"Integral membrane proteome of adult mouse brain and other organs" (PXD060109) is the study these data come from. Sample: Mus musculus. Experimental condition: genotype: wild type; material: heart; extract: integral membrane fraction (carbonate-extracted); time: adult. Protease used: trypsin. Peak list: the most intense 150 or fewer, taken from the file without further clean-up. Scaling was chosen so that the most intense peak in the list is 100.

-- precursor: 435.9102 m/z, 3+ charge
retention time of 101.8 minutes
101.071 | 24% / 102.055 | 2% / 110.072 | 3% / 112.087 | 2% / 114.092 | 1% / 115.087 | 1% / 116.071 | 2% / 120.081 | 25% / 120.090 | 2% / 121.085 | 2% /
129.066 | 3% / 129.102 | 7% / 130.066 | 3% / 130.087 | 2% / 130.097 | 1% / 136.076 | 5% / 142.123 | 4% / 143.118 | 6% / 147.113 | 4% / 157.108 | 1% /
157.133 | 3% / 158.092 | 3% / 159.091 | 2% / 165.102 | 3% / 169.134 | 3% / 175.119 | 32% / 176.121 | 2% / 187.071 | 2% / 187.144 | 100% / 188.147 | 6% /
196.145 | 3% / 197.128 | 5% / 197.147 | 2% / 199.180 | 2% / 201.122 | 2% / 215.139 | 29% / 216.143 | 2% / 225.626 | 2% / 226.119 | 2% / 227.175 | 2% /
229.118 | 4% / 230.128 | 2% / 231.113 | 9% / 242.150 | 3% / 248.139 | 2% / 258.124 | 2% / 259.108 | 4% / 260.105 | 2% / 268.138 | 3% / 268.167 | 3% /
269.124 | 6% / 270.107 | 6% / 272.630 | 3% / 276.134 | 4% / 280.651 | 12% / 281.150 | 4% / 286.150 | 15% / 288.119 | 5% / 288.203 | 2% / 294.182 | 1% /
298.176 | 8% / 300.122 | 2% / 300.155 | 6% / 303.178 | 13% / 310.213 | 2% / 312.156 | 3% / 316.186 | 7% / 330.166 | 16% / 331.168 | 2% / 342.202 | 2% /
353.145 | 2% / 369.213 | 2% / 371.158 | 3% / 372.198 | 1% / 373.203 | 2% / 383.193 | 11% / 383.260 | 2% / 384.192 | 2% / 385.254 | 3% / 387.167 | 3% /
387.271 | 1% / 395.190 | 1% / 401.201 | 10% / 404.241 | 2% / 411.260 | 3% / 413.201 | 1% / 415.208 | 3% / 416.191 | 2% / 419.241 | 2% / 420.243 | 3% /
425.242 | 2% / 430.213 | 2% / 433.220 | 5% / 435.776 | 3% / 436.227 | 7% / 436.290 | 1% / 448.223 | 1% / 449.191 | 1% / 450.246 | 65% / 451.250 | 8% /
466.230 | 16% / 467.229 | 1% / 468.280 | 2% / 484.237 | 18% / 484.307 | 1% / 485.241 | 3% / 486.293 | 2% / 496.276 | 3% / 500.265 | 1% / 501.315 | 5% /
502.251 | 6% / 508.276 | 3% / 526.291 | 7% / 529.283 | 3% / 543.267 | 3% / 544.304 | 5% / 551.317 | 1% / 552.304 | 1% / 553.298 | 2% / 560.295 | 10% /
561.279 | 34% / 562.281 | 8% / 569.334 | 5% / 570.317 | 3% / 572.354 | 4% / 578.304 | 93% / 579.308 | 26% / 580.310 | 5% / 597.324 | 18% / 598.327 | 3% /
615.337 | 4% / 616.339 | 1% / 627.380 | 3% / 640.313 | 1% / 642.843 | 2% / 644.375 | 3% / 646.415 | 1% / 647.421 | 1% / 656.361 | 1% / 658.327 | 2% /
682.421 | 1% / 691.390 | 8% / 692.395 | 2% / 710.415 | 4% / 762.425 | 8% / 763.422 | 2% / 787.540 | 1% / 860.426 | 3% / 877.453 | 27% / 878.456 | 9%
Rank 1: TLTIDAIQFQR - secure
Chemical formula: C58H96N16O18
Mass error: -0.1 ppm
Explained intensity: 69%
Cleavages seen: 9 of 10
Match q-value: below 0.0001
Species: Mus musculus
Measured neutral mass: 1304.709 Da
Stretches of unproven order: T1-L2
Assignments: 101.071 = imm(Q) | 112.087 = imm(R-NH3) | 120.081 = imm(F) | 121.085 = imm(F) iso1 | 157.108 = y1-H2O+ | 158.092 = y1-NH3+ | 175.119 = y1+ | 176.121 = y1+ iso1 | 187.071 = int(DA) | 187.144 = a2+ | 188.147 = a2+ iso1 | 197.128 = b2-H2O+ | 201.122 = int(ID-CO) | 215.139 = b2+ | 216.143 = b2+ iso1 | 225.626 = y3++ | 229.118 = int(ID) | 242.150 = int(IQ) | 248.139 = int(QF-CO) | 276.134 = int(QF) | 286.150 = y2-NH3+ | 298.176 = b3-H2O+ | 300.155 = int(IDA) | 303.178 = y2+ | 312.156 = int(TID-H2O) | 316.186 = b3+ | 330.166 = int(TID) | 331.168 = int(TID) iso1 | 373.203 = y6-NH3++ | 401.201 = int(TIDA) | 411.260 = b4-H2O+ | 433.220 = y3-NH3+ | 450.246 = y3+ | 451.250 = y3+ iso1 | 526.291 = b5-H2O+ | 560.295 = y4-H2O+ | 561.279 = y4-NH3+ | 562.281 = y4-NH3+ iso1 | 578.304 = y4+ | 579.308 = y4+ iso1 | 580.310 = y4+ iso2 | 597.324 = b6-H2O+ | 598.327 = b6-H2O+ iso1 | 615.337 = b6+ | 616.339 = b6+ iso1 | 691.390 = y5+ | 692.395 = y5+ iso1 | 710.415 = b7-H2O+ | 762.425 = y6+ | 763.422 = y6+ iso1 | 860.426 = y7-NH3+ | 877.453 = y7+ | 878.456 = y7+ iso1